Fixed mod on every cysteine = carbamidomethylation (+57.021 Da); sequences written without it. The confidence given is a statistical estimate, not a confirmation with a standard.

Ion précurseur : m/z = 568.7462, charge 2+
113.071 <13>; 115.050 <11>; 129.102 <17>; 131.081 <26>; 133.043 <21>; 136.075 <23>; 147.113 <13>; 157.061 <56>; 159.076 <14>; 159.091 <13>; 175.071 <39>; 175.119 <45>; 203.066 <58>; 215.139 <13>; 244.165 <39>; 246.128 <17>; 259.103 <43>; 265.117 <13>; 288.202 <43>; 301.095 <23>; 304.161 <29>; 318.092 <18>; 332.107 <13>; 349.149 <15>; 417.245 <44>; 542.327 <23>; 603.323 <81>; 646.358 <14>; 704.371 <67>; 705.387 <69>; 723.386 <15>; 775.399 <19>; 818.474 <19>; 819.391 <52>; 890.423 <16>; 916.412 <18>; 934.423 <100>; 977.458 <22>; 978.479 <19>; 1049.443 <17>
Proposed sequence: SDDDTWIER
Conf.: high
Alternatives: none in contention
Formula: C47H69N13O20
Calculated monoisotopic mass: 1135.4782 Da
Error: -0.3 ppm
Matched intensity: 49%
Cleavages seen: 8 of 8
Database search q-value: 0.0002
Order not fixed by the main ion series: none
Assigned peaks:
113.071 <13> <none>; 115.050 <11> <none>; 129.102 <17> <none>; 131.081 <26> <none>; 133.043 <21> <none>; 136.075 <23> <none>; 147.113 <13> <none>; 157.061 <56> <none>; 159.076 <14> <none>; 159.091 <13> <imm W>; 175.071 <39> <a2>; 175.119 <45> <y1>; 203.066 <58> <b2>; 215.139 <13> <none>; 244.165 <39> <none>; 246.128 <17> <none>; 259.103 <43> <none>; 265.117 <13> <none>; 288.202 <43> <none>; 301.095 <23> <none>; 304.161 <29> <y2>; 318.092 <18> <b3>; 332.107 <13> <internal-DDT>; 349.149 <15> <none>; 417.245 <44> <y3>; 542.327 <23> <none>; 603.323 <81> <y4>; 646.358 <14> <none>; 704.371 <67> <y5>; 705.387 <69> <none>; 723.386 <15> <none>; 775.399 <19> <none>; 818.474 <19> <none>; 819.391 <52> <y6>; 890.423 <16> <none>; 916.412 <18> <y7-H2O>; 934.423 <100> <y7>; 977.458 <22> <none>; 978.479 <19> <none>; 1049.443 <17> <y8>

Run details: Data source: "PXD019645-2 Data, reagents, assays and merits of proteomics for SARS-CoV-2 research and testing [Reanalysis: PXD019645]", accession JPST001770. Enzymatic digestion was performed using trypsin. MS used: Orbitrap Fusion Lumos.